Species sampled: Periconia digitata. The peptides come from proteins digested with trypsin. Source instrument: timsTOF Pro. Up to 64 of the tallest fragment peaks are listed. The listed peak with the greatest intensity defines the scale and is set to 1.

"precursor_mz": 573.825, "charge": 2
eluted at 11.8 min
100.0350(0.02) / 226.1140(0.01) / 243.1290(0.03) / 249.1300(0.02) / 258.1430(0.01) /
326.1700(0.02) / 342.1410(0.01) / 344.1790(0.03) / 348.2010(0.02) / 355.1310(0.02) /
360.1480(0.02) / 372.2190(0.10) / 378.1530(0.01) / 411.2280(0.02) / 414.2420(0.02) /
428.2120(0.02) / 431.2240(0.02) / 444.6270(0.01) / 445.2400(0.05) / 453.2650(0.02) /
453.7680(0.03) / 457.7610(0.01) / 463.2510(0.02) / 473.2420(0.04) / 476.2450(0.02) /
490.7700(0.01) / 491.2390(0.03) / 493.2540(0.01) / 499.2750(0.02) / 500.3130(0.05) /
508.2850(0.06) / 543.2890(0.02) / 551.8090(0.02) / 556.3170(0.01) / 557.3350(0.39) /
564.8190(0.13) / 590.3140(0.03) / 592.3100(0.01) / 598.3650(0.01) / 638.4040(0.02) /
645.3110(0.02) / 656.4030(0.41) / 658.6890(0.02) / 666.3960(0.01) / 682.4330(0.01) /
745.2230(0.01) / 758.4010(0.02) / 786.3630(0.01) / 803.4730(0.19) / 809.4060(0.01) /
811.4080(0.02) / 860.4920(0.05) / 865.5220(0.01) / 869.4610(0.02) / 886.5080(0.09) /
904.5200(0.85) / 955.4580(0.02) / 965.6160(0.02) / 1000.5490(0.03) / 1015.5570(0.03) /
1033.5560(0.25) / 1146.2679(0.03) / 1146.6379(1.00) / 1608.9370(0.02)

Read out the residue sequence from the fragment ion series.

The precursor m/z of 573.825 at charge 2+ translates to a neutral mass of 1145.635 Da.

For the y series, read from the C-terminus and start from water plus a proton (19.018):
y 372.2190: +353.2012 = an unassigned stretch
y 500.3130: +128.0940 = K
y 557.3350: +57.0220 = G
y 656.4030: +99.0680 = V
y 803.4730: +147.0700 = F
y 904.5200: +101.0470 = T
y 1033.5560: +129.0360 = E
Last y ion to MH+: 113.09 = L/I

b ladder (N-terminus first), start = proton (1.007):
b2 243.1290: +242.1217 = a mass that would fit E + L/I, or K + N
b3 344.1790: +101.0500 = T
b4 491.2390: +147.0600 = F
b5 590.3140: +99.0750 = V
b 1000.5490: +410.2350 = an unassigned stretch
What is left from the last b ion to MH+ less water: 128.08 = K

Across the two ladders, b 1000.5490 to the complement of y 372.2190: 225.12 = a mass that would fit P + Q

Partial sequence: LETFVGK(225.12 Da)K. Any L could be I.

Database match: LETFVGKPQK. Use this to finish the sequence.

PQ accounts for the 225.12 gap (calc. 225.111).
Calculated mass 1145.644 Da; observed 1145.635 Da.

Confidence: secure, 99%
What each peak is:
mz,ion
372.2190,y(3)
500.3130,y(4)
557.3350,y(5)
656.4030,y(6)
803.4730,y(7)
904.5200,y(8)
1033.5560,y(9)
243.1290,b(2)
344.1790,b(3)
491.2390,b(4)
590.3140,b(5)
1000.5490,b(9)
258.1430,y(2)-NH3
886.5080,y(8)-H2O
1015.5570,y(9)-H2O
508.2850,y(9)-H2O++
326.1700,b(3)-H2O
473.2420,b(4)-H2O
758.4010,b(7)-NH3
463.2510,a(4)
564.8190,p-H2O++
1146.6379,p